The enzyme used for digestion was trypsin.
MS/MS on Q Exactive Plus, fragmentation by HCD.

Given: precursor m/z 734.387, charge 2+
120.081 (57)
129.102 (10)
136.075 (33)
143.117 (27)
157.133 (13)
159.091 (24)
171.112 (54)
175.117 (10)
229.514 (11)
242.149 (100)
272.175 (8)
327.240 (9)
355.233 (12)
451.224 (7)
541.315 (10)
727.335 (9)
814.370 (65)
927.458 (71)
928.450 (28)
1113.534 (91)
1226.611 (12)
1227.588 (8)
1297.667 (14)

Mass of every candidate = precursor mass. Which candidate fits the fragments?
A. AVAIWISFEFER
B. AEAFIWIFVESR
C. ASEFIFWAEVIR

Select A (AVAIWISFEFER).

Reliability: near certain
What each peak is: y1+ (175.12) | y3+ (451.22) | y5+ (727.34) | y6+ (814.37) | y7+ (927.46) | y8+ (1113.53) | y9+ (1226.61) | y10+ (1297.67) | b2+ (171.11) | b3+ (242.15) | b4+ (355.23) | b5+ (541.32) | a2+ (143.12) | a4+ (327.24) | Imm-F (120.08) | Imm-W (159.09)